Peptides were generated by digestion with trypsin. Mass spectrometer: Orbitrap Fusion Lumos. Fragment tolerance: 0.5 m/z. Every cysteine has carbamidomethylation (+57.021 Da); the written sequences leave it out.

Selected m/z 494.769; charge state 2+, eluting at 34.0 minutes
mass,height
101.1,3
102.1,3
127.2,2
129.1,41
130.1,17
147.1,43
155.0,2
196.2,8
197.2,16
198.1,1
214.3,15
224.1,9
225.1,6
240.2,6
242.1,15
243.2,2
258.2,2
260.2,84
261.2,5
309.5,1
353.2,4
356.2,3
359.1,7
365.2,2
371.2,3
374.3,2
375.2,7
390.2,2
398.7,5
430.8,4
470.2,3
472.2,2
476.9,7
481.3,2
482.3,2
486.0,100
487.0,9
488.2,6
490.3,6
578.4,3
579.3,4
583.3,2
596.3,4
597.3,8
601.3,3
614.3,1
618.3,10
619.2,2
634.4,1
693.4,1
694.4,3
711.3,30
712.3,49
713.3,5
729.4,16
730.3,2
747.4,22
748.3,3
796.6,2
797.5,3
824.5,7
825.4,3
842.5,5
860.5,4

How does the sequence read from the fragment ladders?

At charge 2+, a precursor m/z of 494.769 gives a neutral mass of 987.523 Da.

y series from the C-terminal end, starting value H2O + H+ (19.018):
y1 147.1: +128.1 = K/Q
y2 260.2: +113.1 = L/I
y3 375.2: +115.0 = D
y4 490.3: +115.1 = D
y5 618.3: +128.0 = K/Q
y6 747.4: +129.1 = E
y7 860.5: +113.1 = L/I
MH+ exceeds the last y ion by 128.0, corresponding to K/Q

Take a proton (1.007) as the start and read the b series from the N-terminus:
b2 242.1: +241.1 = a gap that may be K/Q + L/I (this step gives no order)
b3 371.2: +129.1 = E
b5 614.3: +243.1 = a gap that may be D + K/Q, or E + N, or G + W, or R + S (this step gives no order)
b6 729.4: +115.1 = D
Between the last b ion and the whole peptide (MH+ - H2O): 241.1 = a gap that may be K/Q + L/I (this step gives no order)

QLEKDDIK matches; calculated mass 987.524 Da. Note that the steps do not separate L from I or K from Q.

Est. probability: 0.99
Ion assignments:
101.1  a1
129.1  y1-18
147.1  y1
214.3  a2
224.1  b2-18
242.1  b2
260.2  y2
353.2  b3-18
371.2  b3
374.3  y6^2
375.2  y3
430.8  y7^2
472.2  y4-18
481.3  b4-18
482.3  b4-17
486.0  prec-18^2
490.3  y4
596.3  b5-18
597.3  b5-17
601.3  y5-17
614.3  b5
618.3  y5
619.2  y5 13C
711.3  b6-18
712.3  b6-17
713.3  b6-17 13C
729.4  b6
747.4  y6
748.3  y6 13C
824.5  b7-18
860.5  y7